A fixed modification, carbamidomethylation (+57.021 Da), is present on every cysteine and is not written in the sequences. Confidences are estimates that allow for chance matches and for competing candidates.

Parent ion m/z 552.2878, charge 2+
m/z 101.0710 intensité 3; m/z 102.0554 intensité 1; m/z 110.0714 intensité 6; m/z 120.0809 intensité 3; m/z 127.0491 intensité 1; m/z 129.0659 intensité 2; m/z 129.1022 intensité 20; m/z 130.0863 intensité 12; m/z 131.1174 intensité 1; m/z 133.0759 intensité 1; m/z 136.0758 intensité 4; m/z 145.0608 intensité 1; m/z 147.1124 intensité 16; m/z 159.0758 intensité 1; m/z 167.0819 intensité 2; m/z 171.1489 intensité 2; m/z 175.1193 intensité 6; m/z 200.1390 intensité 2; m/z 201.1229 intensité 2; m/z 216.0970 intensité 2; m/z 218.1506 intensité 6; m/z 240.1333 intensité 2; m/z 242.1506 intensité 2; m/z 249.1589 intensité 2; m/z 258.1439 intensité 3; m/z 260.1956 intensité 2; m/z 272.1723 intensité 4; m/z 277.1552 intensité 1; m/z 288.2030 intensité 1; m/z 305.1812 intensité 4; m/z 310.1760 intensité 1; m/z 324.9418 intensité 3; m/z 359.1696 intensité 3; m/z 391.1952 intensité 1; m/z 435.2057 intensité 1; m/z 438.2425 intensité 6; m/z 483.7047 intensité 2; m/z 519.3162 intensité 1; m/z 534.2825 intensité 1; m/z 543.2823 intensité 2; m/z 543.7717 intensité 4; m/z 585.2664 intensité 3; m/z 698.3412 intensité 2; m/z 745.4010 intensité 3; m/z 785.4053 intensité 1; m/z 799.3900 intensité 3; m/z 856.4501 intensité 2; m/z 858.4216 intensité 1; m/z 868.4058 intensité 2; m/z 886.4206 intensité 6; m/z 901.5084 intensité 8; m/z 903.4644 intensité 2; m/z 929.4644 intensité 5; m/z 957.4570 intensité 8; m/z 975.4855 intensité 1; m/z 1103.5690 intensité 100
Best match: SDRPELTSAK [high, 99%]
Calculated monoisotopic mass: 1102.5619 Da | Error: -0.7 ppm | Cleavages seen: 7 of 9 | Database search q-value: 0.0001 | Protein: Electron transfer flavoprotein subunit alpha (etfa, Q7ZUS9) | Protein positions: 208-217 | Organism: Danio rerio | Observed mass: 1102.561 Da
Annotated peaks:
Imm-E	102.0554
y1-H2O	129.1022
y1-NH3	130.0863
y1	147.1124
y2-H2O	200.1390
y2-NH3	201.1229
y2	218.1506
y3	305.1812
b3	359.1696
b7-H2O^2	391.1952
b8-NH3^2	435.2057
y5	519.3162
parent-H2O^2	543.2823
parent-NH3^2	543.7717
b5	585.2664
b6	698.3412
y7	745.4010
b7	799.3900
b8-H2O	868.4058
b8	886.4206
y8	901.5084
a9	929.4644
b9	957.4570
parent	1103.5690

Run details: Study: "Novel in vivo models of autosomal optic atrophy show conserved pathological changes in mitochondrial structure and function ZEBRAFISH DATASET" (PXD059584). Source species: Danio rerio. The sample: material: larval heads. Proteins were proteolysed with trypsin. Instrument: Q Exactive. Fragment m/z values are singly charged equivalents where a charge could be assigned, and as recorded otherwise.